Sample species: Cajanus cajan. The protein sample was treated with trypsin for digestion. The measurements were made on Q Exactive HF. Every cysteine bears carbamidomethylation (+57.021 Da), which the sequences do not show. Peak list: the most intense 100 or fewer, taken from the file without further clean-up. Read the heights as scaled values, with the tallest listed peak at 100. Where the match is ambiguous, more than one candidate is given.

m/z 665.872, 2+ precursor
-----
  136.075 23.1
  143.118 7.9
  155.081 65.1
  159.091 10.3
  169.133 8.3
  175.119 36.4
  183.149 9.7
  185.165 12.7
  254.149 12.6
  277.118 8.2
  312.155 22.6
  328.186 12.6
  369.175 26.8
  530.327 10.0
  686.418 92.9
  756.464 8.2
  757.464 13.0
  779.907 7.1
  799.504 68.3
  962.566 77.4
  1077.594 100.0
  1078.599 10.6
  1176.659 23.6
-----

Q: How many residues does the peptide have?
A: Residue count: 12.

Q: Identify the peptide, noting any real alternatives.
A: GPVDYLGVEILR
P(correct): 99%

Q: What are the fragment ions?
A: y9 1077.594 | y6 686.418 | y8 962.566 | y7 799.504 | b2 155.081 | y1 175.119 | b4 369.175 | y10 1176.659 | imm Y 136.075 | internal PVD 312.155 | b3 254.149 | y9 M+1 1078.599 | y4 530.327